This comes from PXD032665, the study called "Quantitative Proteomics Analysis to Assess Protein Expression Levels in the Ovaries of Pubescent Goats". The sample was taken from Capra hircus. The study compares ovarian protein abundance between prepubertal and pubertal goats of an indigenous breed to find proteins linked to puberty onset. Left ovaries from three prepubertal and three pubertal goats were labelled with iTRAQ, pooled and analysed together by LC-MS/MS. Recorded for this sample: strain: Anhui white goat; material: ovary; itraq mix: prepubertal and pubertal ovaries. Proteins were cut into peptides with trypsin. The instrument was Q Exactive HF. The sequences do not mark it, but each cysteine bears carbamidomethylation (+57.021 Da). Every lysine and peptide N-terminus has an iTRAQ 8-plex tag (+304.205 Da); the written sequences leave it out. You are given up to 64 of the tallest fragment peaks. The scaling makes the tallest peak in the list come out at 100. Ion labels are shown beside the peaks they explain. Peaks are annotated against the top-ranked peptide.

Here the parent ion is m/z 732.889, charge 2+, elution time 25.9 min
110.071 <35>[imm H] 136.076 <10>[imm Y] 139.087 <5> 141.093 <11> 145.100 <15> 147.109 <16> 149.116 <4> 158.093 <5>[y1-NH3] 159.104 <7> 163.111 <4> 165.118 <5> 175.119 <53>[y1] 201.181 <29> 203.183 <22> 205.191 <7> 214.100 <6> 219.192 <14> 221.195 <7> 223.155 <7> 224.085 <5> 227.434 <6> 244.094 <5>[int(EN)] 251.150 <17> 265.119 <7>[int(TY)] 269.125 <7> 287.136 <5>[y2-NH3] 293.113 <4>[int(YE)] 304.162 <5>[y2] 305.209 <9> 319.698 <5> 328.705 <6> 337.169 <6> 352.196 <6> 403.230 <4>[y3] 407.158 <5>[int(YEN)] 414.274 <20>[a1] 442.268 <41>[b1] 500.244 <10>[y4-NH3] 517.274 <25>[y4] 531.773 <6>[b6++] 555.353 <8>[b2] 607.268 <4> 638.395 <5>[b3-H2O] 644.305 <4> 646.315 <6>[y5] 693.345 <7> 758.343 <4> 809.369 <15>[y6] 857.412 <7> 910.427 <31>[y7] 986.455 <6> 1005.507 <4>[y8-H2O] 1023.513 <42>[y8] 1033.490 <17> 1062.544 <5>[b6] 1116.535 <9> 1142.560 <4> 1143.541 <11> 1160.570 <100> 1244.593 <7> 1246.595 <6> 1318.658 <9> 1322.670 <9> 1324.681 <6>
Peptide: HLTYENVER [almost certain]
Chemical formula: C57[13C]7H101N18[15N]O20 | Theoretical neutral mass: 1463.7675 Da | Explained intensity: 45% | Neutral mass: 1463.763 Da | Residues the ladder does not order: none